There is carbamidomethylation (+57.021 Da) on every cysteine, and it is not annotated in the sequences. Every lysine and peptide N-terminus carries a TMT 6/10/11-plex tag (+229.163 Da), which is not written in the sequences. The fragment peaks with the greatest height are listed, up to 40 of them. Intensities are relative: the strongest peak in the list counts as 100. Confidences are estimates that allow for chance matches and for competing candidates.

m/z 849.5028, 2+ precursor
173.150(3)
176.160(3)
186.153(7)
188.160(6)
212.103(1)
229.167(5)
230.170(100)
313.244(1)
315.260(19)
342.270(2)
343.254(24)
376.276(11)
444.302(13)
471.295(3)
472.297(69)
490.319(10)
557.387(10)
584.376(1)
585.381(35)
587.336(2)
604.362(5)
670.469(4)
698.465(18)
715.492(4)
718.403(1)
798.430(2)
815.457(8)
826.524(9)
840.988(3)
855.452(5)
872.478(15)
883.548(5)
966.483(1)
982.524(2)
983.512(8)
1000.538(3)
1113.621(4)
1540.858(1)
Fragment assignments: 212.103 PN internal | 230.170 cleaved tag | 315.260 a1 | 343.254 b1 | 376.276 y1 | 444.302 a2 | 472.297 b2 | 490.319 y2 | 557.387 a3 | 585.381 b3 | 587.336 y3-NH3 | 604.362 y3 | 670.469 a4 | 698.465 b4 | 718.403 y4 | 798.430 y5-NH3 | 815.457 y5 | 826.524 b5 | 840.988 precursor-NH3^2 | 855.452 y6-NH3 | 872.478 y6 | 883.548 b6 | 983.512 y7-NH3 | 1000.538 y7 | 1113.621 y8
Proposed sequence: IELLQGPNNNK
Probability correct: 99%
Mods: only the fixed ones | Calculated mass: 1696.9878 Da | Intensity explained: 91% | Bonds covered: 10 of 10 | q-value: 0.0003 | Measured neutral mass: 1696.991 Da | Residues whose order the peaks leave open: none

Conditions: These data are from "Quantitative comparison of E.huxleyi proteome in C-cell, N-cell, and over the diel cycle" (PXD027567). The sample comes from Emiliania huxleyi. Quantitative TMT proteomics of whole-cell Emiliania huxleyi proteome over a 24 hour light/dark cycle, and comparing calcifying C-cells with non-calcifying N-cells. The design samples time points across the diel cycle. Cleavage enzyme: trypsin. Fragmentation was carried out by HCD, with Q Exactive HF as the instrument.